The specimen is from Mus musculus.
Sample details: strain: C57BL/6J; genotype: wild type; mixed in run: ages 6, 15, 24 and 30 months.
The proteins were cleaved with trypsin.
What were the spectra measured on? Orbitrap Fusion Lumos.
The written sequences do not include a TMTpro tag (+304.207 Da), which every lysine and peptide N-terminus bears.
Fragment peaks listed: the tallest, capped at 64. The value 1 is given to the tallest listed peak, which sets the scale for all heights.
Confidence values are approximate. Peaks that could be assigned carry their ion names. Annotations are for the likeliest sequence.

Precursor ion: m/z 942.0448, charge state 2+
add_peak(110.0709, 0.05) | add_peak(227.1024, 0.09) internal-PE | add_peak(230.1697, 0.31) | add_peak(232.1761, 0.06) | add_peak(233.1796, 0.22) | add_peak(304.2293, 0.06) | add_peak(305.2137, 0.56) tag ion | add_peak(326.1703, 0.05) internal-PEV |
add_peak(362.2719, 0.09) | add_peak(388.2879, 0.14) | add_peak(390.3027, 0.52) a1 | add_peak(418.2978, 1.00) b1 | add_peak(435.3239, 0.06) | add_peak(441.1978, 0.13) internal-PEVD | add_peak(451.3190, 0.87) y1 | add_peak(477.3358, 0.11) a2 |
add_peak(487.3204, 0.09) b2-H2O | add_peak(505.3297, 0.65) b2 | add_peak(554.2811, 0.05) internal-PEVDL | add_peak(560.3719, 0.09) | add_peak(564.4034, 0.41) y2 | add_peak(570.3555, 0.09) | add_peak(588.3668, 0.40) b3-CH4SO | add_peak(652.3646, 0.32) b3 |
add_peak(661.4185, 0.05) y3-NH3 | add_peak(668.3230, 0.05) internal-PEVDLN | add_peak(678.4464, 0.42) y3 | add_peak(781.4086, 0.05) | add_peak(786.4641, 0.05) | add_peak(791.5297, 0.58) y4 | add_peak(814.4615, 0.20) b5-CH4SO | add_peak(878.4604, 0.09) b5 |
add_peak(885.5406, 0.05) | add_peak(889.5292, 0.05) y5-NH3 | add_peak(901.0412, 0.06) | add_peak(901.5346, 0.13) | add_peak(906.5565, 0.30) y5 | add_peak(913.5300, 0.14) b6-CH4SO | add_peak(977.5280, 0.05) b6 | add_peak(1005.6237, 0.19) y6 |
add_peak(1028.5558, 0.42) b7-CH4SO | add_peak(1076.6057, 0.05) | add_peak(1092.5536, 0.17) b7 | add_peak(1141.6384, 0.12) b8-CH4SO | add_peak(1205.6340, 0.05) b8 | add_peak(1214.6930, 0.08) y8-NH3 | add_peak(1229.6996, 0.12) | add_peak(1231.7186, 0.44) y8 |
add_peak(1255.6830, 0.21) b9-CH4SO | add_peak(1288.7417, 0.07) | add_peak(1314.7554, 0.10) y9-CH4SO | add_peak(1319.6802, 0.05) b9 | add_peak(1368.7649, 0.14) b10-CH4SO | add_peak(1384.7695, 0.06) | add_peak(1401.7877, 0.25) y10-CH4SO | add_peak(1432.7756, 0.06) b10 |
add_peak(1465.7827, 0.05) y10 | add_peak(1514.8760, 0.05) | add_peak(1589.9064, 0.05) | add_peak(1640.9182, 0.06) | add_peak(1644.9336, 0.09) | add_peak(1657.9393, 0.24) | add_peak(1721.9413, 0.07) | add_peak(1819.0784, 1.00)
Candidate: ISM(+15.99)PEVDLNLK (near certain)
Modified residues: oxidation on M3
Chemical formula: C71[13C]14H145N15[15N]4O25S
Calculated monoisotopic mass: 1882.0731 Da
From protein: AHNAK nucleoprotein (Ahnak, E9Q616)
Position in protein: 4371-4381
Organism: Mus musculus